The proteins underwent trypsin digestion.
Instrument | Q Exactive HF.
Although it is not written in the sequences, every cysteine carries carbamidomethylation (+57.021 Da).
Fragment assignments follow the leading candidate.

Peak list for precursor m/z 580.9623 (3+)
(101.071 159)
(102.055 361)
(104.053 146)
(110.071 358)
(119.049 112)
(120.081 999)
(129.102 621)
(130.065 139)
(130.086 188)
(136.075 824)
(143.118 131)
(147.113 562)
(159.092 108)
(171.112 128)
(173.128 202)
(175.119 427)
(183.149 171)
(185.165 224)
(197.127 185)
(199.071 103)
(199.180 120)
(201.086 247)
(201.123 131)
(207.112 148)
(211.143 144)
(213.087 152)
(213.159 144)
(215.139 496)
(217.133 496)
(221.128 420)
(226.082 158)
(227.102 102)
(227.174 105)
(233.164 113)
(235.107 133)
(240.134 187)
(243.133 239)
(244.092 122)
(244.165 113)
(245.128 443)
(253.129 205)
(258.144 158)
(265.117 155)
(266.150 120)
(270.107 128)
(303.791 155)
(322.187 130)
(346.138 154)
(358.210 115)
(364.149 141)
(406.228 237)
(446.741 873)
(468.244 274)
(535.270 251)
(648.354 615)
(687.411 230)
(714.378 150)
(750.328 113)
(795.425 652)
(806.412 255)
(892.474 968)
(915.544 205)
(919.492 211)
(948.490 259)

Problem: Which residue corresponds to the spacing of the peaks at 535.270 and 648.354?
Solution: The spacing of 113.084 matches leucine or isoleucine (L/I), whose residue mass is 113.084.

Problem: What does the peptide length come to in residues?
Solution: Number of residues: 16.

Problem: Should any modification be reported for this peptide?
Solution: No, none.

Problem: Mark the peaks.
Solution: 102.055 is a1+, 120.081 is immonium F, 129.102 is y1-H2O+, 130.086 is y1-NH3+, 136.075 is immonium Y, 143.118 is int. LG-CO, 147.113 is y1+, 171.112 is int. LG, 197.127 is int. VP, 201.086 is int. AE, 201.123 is y2-NH3+, 207.112 is int. YA-CO, 215.139 is int. LE-CO, 217.133 is int. PF-CO, 235.107 is int. YA, 240.134 is int. SLG-H2O, 243.133 is int. LE, 245.128 is int. PF, 258.144 is int. SLG, 265.117 is a2+, 346.138 is b3-H2O+, 358.210 is int. PFL, 364.149 is b3+, 406.228 is y4+, 446.741 is y8++, 535.270 is y5+, 648.354 is y6+, 750.328 is b7+, 795.425 is y7+, 806.412 is y15++, 892.474 is y8+

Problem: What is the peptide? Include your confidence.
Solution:
1. EYAESLGVPFLETSAK (high)

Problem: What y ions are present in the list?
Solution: y1, y4, y5, y6, y7, y8 and y15.